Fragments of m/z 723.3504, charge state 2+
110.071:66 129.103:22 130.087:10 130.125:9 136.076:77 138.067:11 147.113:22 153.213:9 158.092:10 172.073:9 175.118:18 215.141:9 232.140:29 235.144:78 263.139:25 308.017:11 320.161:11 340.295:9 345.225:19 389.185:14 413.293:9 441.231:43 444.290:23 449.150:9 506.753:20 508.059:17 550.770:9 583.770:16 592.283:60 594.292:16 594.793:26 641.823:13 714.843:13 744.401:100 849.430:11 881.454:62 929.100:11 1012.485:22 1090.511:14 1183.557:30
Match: YVGNMHGNEVLGR
Reliability: confident
Chemical formula: C61H96N20O19S; Error: -1.3 ppm; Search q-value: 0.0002; Order taken from the database: G7-E9
Peak annotations:
110.071 66 imm(H)
129.103 22 unknown
130.087 10 unknown
130.125 9 unknown
136.076 77 imm(Y)
138.067 11 unknown
147.113 22 unknown
153.213 9 unknown
158.092 10 y1-NH3
172.073 9 internal-GN
175.118 18 y1
215.141 9 unknown
232.140 29 y2
235.144 78 a2
263.139 25 b2
308.017 11 unknown
320.161 11 b3
340.295 9 unknown
345.225 19 y3
389.185 14 unknown
413.293 9 unknown
441.231 43 y8++
444.290 23 y4
449.150 9 unknown
506.753 20 y9++
508.059 17 unknown
550.770 9 unknown
583.770 16 y11-NH3++
592.283 60 y11++
594.292 16 unknown
594.793 26 unknown
641.823 13 y12++
714.843 13 precursor-NH3++
744.401 100 y7
849.430 11 unknown
881.454 62 y8
929.100 11 unknown
1012.485 22 y9
1090.511 14 unknown
1183.557 30 y11

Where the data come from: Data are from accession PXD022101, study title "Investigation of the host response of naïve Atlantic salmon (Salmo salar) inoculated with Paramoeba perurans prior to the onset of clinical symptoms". The material is from Salmo salar. Conditions of this sample: material: blood serum. Protein cleavage by trypsin. Mass spectrometer Q Exactive, fragmentation HCD.